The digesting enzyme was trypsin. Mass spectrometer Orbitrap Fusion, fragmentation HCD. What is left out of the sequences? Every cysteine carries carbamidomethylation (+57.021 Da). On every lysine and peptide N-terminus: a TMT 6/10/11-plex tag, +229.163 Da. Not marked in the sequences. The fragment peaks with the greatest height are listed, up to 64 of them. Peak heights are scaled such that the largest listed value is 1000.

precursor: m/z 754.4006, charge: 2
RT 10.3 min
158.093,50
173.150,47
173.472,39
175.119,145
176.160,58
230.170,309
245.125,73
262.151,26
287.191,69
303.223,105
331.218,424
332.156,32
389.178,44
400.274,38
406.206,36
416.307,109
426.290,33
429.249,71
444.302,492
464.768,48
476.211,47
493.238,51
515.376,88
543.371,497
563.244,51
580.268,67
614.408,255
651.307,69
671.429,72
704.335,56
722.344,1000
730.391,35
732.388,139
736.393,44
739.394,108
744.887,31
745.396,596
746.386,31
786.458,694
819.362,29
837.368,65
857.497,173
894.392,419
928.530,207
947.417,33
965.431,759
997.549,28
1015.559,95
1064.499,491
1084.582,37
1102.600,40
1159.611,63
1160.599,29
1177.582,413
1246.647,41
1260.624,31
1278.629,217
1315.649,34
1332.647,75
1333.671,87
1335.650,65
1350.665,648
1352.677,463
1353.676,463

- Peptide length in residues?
  14 residues.

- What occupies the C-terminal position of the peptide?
  Arginine, i.e. R.

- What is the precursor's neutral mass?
  The neutral mass is 1506.787 Da, from (m/z − 1.00728) × 2.

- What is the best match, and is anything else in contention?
  TLVAGDAASSGSSR - 0.99

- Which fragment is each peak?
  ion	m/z
y1	175.119
y2	262.151
y4	406.206
y5	493.238
y6	580.268
y7	651.307
y8	722.344
y9	837.368
y10	894.392
y11	965.431
y12	1064.499
y13	1177.582
b1	331.218
b2	444.302
b3	543.371
b4	614.408
b5	671.429
b6	786.458
b7	857.497
b8	928.530
b9	1015.559
b10	1102.600
b11	1159.611
b12	1246.647
b13	1333.671
y1-NH3	158.093
y2-NH3	245.125
y3-NH3	332.156
y4-NH3	389.178
y5-NH3	476.211
y6-NH3	563.244
y8-H2O	704.335
y9-H2O	819.362
y11-H2O	947.417
b2-H2O	426.290
b9-H2O	997.549
b10-H2O	1084.582
a1	303.223
a2	416.307
a3	515.376
parent-H2O^2+	745.396
whole tag	230.170

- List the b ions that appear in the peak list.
  b1, b2, b3, b4, b5, b6, b7, b8, b9, b10, b11, b12 and b13.

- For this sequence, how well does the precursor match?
  The calculated m/z comes out at 754.3993, for an error of +1.7 ppm.